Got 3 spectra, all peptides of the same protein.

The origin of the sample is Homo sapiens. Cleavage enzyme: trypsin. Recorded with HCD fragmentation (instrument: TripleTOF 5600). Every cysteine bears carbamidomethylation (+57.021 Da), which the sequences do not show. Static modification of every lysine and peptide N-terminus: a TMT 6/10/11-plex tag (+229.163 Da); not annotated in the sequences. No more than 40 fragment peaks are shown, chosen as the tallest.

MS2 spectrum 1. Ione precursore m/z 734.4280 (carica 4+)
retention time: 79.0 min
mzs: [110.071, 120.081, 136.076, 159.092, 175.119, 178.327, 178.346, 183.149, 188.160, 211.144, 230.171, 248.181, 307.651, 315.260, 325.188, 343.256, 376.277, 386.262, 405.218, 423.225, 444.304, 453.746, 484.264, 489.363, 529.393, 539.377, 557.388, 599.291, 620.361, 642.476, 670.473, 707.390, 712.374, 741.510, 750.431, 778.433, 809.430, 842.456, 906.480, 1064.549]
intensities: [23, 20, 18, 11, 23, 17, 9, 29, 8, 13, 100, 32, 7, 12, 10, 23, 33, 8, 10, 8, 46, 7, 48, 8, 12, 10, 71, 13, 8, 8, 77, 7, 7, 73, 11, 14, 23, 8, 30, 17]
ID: LTLLAPLNSVFKDGTPPIDAHTR, probability 99%
Assigned peaks: imm. H (110.071), imm. F (120.081), y1 (175.119), PL-CO internal (183.149), PL internal (211.144), whole tag (230.171), a1 (315.260), PLN internal (325.188), b1 (343.256), y7++ (405.218), PPID internal (423.225), b2 (444.304), y8++ (453.746), y4 (484.264), a3 (529.393), b3-H2O (539.377), b3 (557.388), y5 (599.291), FKD internal (620.361), a4 (642.476), b4 (670.473), y6 (712.374), b5 (741.510), y7 (809.430), y13++ (842.456), y8 (906.480), y10 (1064.549)

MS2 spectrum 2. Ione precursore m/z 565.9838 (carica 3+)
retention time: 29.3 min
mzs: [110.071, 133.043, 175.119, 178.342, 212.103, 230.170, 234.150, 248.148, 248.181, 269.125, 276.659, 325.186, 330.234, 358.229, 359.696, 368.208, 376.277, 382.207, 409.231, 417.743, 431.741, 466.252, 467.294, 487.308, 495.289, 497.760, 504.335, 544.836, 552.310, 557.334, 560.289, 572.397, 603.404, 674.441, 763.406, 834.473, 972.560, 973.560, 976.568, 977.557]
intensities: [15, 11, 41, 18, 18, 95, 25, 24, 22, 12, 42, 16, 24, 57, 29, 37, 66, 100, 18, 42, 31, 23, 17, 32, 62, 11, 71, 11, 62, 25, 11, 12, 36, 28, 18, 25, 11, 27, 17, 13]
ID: QHGPNVCAVQK, probability 99%
Assigned peaks: imm. H (110.071), imm. C(cam) (133.043), PN internal (212.103), whole tag (230.170), b2++ (248.148), GPN internal (269.125), b3++ (276.659), b4++ (325.186), a1 (330.234), b1 (358.229), y1 (376.277), b5++ (382.207), y5-NH3++ (409.231), y5++ (417.743), b6++ (431.741), a2 (467.294), y2-NH3 (487.308), b2 (495.289), y2 (504.335), b3 (552.310), y3 (603.404), y4 (674.441), b5 (763.406), y5 (834.473)

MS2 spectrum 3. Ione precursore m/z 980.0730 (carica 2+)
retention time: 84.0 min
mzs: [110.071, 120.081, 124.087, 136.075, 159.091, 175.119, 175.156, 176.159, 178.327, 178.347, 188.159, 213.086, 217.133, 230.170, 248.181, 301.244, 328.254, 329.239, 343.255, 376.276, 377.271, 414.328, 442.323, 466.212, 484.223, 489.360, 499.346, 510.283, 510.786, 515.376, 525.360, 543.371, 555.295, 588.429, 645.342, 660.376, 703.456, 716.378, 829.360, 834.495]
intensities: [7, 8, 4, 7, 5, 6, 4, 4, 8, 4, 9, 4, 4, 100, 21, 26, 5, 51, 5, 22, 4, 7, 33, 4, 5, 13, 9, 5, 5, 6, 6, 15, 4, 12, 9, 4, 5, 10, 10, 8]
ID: VLTPPMGTVMDVLK, probability 99%
Assigned peaks: whole tag (230.170), a1 (301.244), b1 (329.239), y1 (376.276), a2 (414.328), b2 (442.323), PPMGT internal (484.223), y2 (489.360), a3 (515.376), b3-H2O (525.360), b3 (543.371), y3 (588.429), y4 (703.456), y5 (834.495)

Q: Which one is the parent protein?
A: Transforming growth factor-beta-induced protein ig-h3 (TGFBI, Q15582).

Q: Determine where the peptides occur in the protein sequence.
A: QHGPNVCAVQK (43-53), LTLLAPLNSVFKDGTPPIDAHTR (410-432), VLTPPMGTVMDVLK (497-510).

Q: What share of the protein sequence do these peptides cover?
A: Coverage = 48/683 residues = 7%.